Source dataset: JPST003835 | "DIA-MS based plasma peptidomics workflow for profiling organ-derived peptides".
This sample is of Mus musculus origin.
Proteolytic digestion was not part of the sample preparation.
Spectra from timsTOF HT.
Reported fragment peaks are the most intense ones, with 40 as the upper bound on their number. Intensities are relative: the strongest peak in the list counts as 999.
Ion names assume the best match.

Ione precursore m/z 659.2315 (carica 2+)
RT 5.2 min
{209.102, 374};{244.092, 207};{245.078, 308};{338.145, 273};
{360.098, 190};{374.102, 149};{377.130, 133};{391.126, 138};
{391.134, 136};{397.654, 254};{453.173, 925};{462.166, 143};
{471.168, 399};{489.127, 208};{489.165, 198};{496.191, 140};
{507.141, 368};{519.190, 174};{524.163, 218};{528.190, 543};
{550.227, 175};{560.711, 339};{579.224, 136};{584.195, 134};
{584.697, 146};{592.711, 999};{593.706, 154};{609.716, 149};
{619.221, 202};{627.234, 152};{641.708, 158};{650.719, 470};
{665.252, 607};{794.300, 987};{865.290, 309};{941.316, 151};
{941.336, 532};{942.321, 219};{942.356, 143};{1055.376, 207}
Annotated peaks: 377.13 y3 +NED | 524.16 y4 +M(+15.99) | 865.29 y7 +PDE | 209.10 b2 +AH | 338.15 b3 +E | 453.17 b4 +D | 550.23 b5 +P | 665.25 b6 +D | 794.30 b7 +E | 397.65 b7²⁺ | 941.34 b8 +M(+15.99) | 471.17 b8²⁺ | 1055.38 b9 +N | 528.19 b9²⁺ | 592.71 b10²⁺ +E | 245.08 y2-H2O | 360.10 y3-NH3 | 507.14 y4-NH3 | 462.17 b8-H2O²⁺ | 519.19 b9-H2O²⁺ | 584.20 b10-NH3²⁺ | 627.23 p-CH4SO²⁺ | 650.72 p-NH3²⁺ | 244.09 internal NE | 391.13 internal EM(+15.99)N | 489.17 internal PDEM(+15.99) | 584.70 b10-NH3²⁺+i
Candidate: AHEDPDEM(+15.99)NED (99%)
Mods: oxidation on M8
Monoisotopic mass: 1316.4463 Da
Precursor error: +1.6 ppm
Bond coverage: 9 of 10
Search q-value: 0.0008
Protein match: Pro-glucagon (Gcg, P55095)
Organism: Mus musculus